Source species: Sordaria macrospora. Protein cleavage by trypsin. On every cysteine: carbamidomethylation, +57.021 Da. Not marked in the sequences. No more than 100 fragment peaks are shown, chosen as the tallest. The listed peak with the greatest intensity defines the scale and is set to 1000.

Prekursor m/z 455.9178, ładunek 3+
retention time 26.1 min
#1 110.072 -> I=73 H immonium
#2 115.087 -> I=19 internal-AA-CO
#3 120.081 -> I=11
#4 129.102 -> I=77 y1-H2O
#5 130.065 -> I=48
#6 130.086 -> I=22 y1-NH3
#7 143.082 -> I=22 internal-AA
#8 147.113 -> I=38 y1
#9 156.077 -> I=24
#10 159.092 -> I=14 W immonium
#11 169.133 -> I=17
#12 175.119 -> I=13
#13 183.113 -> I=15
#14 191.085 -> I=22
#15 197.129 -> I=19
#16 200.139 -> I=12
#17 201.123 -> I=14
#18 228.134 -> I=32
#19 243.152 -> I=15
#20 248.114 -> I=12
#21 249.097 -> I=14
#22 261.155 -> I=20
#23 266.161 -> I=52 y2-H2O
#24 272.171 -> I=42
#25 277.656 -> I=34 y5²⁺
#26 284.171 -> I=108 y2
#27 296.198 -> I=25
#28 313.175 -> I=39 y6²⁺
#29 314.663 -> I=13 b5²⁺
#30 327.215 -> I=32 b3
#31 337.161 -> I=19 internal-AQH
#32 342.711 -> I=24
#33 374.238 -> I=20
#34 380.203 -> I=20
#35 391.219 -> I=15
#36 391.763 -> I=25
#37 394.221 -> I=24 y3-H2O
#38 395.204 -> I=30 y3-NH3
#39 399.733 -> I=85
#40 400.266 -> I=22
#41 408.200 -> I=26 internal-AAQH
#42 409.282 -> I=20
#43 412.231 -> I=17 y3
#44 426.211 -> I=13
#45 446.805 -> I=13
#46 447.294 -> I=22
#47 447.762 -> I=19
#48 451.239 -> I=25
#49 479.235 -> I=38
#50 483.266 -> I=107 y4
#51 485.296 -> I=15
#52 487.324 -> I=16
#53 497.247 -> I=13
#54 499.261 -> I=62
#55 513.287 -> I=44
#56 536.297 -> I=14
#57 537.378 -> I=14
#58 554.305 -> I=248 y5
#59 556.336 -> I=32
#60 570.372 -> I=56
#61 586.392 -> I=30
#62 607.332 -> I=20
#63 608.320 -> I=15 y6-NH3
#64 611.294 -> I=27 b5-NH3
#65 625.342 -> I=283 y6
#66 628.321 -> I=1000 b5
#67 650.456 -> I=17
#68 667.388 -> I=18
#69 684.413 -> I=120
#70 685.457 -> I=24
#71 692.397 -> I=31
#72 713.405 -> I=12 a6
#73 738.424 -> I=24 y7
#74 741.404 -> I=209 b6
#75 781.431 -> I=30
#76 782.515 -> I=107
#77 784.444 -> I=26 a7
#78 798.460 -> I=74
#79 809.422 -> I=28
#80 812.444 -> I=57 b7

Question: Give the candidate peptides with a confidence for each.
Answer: RLGWDIAAAQHK [99%]